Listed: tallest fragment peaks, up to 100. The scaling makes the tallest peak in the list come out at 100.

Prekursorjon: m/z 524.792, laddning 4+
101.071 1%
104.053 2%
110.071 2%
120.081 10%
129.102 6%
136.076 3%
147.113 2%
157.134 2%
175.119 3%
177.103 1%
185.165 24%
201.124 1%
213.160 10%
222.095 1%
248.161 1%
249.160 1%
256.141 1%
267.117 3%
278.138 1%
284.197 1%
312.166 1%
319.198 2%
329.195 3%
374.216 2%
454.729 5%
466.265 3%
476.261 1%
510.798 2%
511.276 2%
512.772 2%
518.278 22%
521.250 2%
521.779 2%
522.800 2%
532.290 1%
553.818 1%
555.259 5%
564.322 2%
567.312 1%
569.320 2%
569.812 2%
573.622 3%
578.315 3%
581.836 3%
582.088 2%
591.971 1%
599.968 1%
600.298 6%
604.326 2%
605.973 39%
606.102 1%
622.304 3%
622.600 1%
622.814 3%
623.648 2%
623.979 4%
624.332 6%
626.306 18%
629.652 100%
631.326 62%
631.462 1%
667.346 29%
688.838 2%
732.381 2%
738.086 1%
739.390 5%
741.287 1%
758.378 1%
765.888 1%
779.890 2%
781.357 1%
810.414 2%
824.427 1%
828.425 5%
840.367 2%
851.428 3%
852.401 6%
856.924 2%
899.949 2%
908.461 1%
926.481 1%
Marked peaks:
y1 147.11
y2 248.16
y3 319.20
y4 466.27
y5 567.31
y6 624.33
y8 828.43
b10++ 521.78
b11++ 578.32
y1-H2O 129.10
y8-H2O 810.41
b10-H2O++ 512.77
b11-H2O++ 569.32
b11-NH3++ 569.81
immonium Q 101.07
immonium F 120.08
Peptide: EGVKESGKVQIIGFGTFATK
Conf.: fairly high, 90%
Bond coverage: 9 of 19 | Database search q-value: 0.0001 | Protein match: Histone family protein DNA-binding protein (Amuc_1896, B2UNJ4) | Protein positions: 36-55 | Organism: Akkermansia muciniphila
Probable second peptide in the scan: VIAPWRDPEFRQQFPGR (4+), giving y1 175.12, b2 213.16, b3 284.20, y3 329.20, y4 476.26, y6 732.38

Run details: organism=Akkermansia muciniphila ATCC BAA-835. Proteolysis: trypsin. Peptides were fragmented with HCD and the spectra were recorded on Orbitrap Exploris 480.